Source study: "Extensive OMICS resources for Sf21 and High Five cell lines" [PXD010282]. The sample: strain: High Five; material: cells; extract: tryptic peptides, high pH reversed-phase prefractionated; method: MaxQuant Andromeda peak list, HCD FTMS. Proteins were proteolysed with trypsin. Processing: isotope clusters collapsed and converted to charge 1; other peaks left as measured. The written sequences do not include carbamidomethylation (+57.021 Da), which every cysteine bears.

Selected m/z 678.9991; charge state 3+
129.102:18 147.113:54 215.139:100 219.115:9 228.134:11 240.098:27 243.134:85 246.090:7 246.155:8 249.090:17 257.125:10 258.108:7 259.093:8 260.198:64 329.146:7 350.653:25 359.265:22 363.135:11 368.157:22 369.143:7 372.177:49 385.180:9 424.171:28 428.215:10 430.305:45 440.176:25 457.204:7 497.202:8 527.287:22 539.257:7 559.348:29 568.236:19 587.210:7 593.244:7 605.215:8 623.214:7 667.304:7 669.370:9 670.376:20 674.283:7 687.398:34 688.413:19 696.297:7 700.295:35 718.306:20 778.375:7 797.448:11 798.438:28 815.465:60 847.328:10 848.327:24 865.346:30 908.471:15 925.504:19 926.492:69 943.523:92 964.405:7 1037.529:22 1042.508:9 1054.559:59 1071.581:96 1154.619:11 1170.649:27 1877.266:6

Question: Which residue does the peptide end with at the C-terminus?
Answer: K, that is, lysine.

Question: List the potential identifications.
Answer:
1. IEEMNTM(+15.99)VQQQQEAVIK - 99%

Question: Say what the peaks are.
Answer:
129.102 y1-H2O
147.113 y1
215.139 a2
228.134 internal VQ
240.098 internal QE-H2O
243.134 b2
246.090 internal MN
249.090 internal TM(+15.99)
257.125 internal QQ
258.108 internal QE
259.093 internal EE
260.198 y2
329.146 internal QEA
359.265 y3
363.135 internal NTM(+15.99)
372.177 b3
428.215 internal QEAV
430.305 y4
457.204 internal QQEA
527.287 y9-H2O++
559.348 y5
670.376 y6-NH3
687.398 y6
700.295 b6-H2O
718.306 b6
797.448 y7-H2O
798.438 y7-NH3
815.465 y7
847.328 b7-H2O
848.327 b7-NH3
865.346 b7
925.504 y8-H2O
926.492 y8-NH3
943.523 y8
964.405 b8
1054.559 y9-NH3
1071.581 y9
1170.649 y10

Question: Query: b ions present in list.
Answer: b2, b3, b6, b7 and b8.

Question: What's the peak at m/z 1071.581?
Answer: The identity of the m/z 1071.581 peak is y9: the last 9 residues (QQQQEAVIK), charge 1+.

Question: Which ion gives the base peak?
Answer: The ion at m/z 215.139 is a2, corresponding to the first 2 residues (IE), charge 1+, minus CO.

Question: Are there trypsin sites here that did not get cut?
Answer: No missed cleavages.